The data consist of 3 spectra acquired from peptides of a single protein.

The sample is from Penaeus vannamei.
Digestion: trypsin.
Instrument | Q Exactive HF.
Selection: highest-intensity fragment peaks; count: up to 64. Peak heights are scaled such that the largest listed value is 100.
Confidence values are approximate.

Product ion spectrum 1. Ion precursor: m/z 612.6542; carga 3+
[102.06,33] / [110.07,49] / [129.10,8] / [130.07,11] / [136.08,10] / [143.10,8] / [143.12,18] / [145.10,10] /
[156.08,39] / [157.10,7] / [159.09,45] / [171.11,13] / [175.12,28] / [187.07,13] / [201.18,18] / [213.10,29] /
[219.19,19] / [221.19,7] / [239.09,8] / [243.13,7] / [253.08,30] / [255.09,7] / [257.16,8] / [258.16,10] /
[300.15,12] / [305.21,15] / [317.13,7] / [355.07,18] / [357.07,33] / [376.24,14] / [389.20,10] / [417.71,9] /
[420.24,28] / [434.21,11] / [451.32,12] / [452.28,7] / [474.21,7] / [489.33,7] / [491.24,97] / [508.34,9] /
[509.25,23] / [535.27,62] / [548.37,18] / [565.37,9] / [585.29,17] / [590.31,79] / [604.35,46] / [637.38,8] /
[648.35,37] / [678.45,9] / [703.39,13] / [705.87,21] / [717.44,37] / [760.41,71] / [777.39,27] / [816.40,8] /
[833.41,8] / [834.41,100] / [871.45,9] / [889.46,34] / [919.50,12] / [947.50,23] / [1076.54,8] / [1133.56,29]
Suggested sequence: (+304.21)-DDLEGLEGLVGC(+57.02)VR, 99%
Identified fragments:
[102.06,33] immonium E / [110.07,49] unknown / [129.10,8] internal-VG-CO / [130.07,11] unknown / [136.08,10] unknown / [143.10,8] unknown / [143.12,18] internal-GL-CO / [145.10,10] unknown /
[156.08,39] unknown / [157.10,7] internal-VG / [159.09,45] unknown / [171.11,13] internal-GL / [175.12,28] y1 / [187.07,13] internal-EG / [201.18,18] unknown / [213.10,29] unknown /
[219.19,19] unknown / [221.19,7] unknown / [239.09,8] unknown / [243.13,7] internal-LE / [253.08,30] unknown / [255.09,7] unknown / [257.16,8] y2-NH3 / [258.16,10] unknown /
[300.15,12] internal-LEG / [305.21,15] unknown / [317.13,7] internal-VGC(+57.02) / [355.07,18] unknown / [357.07,33] unknown / [376.24,14] unknown / [389.20,10] unknown / [417.71,9] unknown /
[420.24,28] b1 / [434.21,11] y3 / [451.32,12] unknown / [452.28,7] unknown / [474.21,7] y4-NH3 / [489.33,7] unknown / [491.24,97] y4 / [508.34,9] unknown /
[509.25,23] unknown / [535.27,62] b2 / [548.37,18] unknown / [565.37,9] unknown / [585.29,17] unknown / [590.31,79] y5 / [604.35,46] unknown / [637.38,8] unknown /
[648.35,37] b3 / [678.45,9] unknown / [703.39,13] y6 / [705.87,21] unknown / [717.44,37] unknown / [760.41,71] y7 / [777.39,27] b4 / [816.40,8] b5-H2O /
[833.41,8] unknown / [834.41,100] b5 / [871.45,9] y8-H2O / [889.46,34] y8 / [919.50,12] a6 / [947.50,23] b6 / [1076.54,8] b7 / [1133.56,29] b8

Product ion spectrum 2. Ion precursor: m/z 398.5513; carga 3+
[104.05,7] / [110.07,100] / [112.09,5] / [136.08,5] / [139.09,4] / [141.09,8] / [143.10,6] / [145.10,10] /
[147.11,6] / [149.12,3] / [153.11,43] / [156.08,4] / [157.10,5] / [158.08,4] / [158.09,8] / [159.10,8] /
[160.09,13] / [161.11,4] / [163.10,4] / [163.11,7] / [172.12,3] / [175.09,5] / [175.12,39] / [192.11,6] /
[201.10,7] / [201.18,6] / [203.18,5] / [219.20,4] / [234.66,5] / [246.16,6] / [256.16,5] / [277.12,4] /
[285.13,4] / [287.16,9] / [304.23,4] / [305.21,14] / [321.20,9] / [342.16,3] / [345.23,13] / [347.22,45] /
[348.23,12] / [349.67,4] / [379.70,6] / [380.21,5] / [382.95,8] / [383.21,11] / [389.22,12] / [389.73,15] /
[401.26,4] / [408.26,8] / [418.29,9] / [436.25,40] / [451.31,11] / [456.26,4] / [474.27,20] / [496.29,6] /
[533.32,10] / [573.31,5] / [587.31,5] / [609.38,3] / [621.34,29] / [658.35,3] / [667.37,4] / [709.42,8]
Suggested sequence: (+304.21)-MHFEAVR, 98%
Identified fragments:
[104.05,7] immonium M / [110.07,100] immonium H / [112.09,5] immonium R-NH3 / [136.08,5] unknown / [139.09,4] unknown / [141.09,8] unknown / [143.10,6] unknown / [145.10,10] unknown /
[147.11,6] unknown / [149.12,3] unknown / [153.11,43] unknown / [156.08,4] unknown / [157.10,5] unknown / [158.08,4] unknown / [158.09,8] y1-NH3 / [159.10,8] unknown /
[160.09,13] unknown / [161.11,4] unknown / [163.10,4] unknown / [163.11,7] unknown / [172.12,3] unknown / [175.09,5] unknown / [175.12,39] y1 / [192.11,6] unknown /
[201.10,7] unknown / [201.18,6] unknown / [203.18,5] unknown / [219.20,4] unknown / [234.66,5] unknown / [246.16,6] unknown / [256.16,5] unknown / [277.12,4] internal-FE /
[285.13,4] internal-HF / [287.16,9] b2++ / [304.23,4] unknown / [305.21,14] unknown / [321.20,9] unknown / [342.16,3] unknown / [345.23,13] y3 / [347.22,45] unknown /
[348.23,12] unknown / [349.67,4] unknown / [379.70,6] y6++ / [380.21,5] unknown / [382.95,8] unknown / [383.21,11] unknown / [389.22,12] unknown / [389.73,15] unknown /
[401.26,4] unknown / [408.26,8] a1 / [418.29,9] unknown / [436.25,40] b1 / [451.31,11] unknown / [456.26,4] y4-H2O / [474.27,20] y4 / [496.29,6] unknown /
[533.32,10] unknown / [573.31,5] b2 / [587.31,5] unknown / [609.38,3] unknown / [621.34,29] y5 / [658.35,3] unknown / [667.37,4] unknown / [709.42,8] unknown

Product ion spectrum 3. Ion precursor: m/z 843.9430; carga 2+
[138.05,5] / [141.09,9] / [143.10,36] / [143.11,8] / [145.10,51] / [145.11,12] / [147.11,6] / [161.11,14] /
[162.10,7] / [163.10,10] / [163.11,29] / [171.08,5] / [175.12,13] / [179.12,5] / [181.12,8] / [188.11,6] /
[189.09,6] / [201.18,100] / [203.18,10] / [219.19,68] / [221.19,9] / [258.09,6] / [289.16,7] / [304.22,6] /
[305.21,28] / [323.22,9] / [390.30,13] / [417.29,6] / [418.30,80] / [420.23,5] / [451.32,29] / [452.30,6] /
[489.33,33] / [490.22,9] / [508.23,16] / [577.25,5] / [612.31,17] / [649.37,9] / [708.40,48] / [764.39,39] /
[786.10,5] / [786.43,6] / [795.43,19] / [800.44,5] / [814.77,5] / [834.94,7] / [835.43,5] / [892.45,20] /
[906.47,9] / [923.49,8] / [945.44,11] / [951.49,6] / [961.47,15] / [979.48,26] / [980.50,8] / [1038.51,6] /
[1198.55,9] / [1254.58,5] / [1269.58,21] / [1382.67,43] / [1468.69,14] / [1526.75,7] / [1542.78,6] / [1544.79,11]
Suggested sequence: (+304.21)-LAC(+57.02)DQSPC(+57.02)K(+304.21), 99%
Identified fragments:
[138.05,5] unknown / [141.09,9] unknown / [143.10,36] unknown / [143.11,8] unknown / [145.10,51] unknown / [145.11,12] unknown / [147.11,6] unknown / [161.11,14] unknown /
[162.10,7] unknown / [163.10,10] unknown / [163.11,29] unknown / [171.08,5] unknown / [175.12,13] unknown / [179.12,5] unknown / [181.12,8] unknown / [188.11,6] unknown /
[189.09,6] unknown / [201.18,100] unknown / [203.18,10] unknown / [219.19,68] unknown / [221.19,9] unknown / [258.09,6] unknown / [289.16,7] unknown / [304.22,6] unknown /
[305.21,28] cleaved tag / [323.22,9] unknown / [390.30,13] a1 / [417.29,6] unknown / [418.30,80] b1 / [420.23,5] unknown / [451.32,29] y1 / [452.30,6] unknown /
[489.33,33] b2 / [490.22,9] unknown / [508.23,16] unknown / [577.25,5] unknown / [612.31,17] unknown / [649.37,9] b3 / [708.40,48] y3 / [764.39,39] b4 /
[786.10,5] unknown / [786.43,6] unknown / [795.43,19] y4 / [800.44,5] unknown / [814.77,5] unknown / [834.94,7] precursor-H2O++ / [835.43,5] precursor-NH3++ / [892.45,20] b5 /
[906.47,9] y5-NH3 / [923.49,8] y5 / [945.44,11] unknown / [951.49,6] a6 / [961.47,15] b6-H2O / [979.48,26] b6 / [980.50,8] unknown / [1038.51,6] y6 /
[1198.55,9] y7 / [1254.58,5] unknown / [1269.58,21] y8 / [1382.67,43] unknown / [1468.69,14] unknown / [1526.75,7] unknown / [1542.78,6] unknown / [1544.79,11] unknown

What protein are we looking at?
Neurexin-4 (C7M84_022468, A0A423U6L7).

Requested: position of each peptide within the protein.
DDLEGLEGLVGCVR (730-743), LACDQSPCK (1016-1024), MHFEAVR (1295-1301).

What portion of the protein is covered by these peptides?
Of the 1320 residues in the protein, the peptides cover 30, or 2%.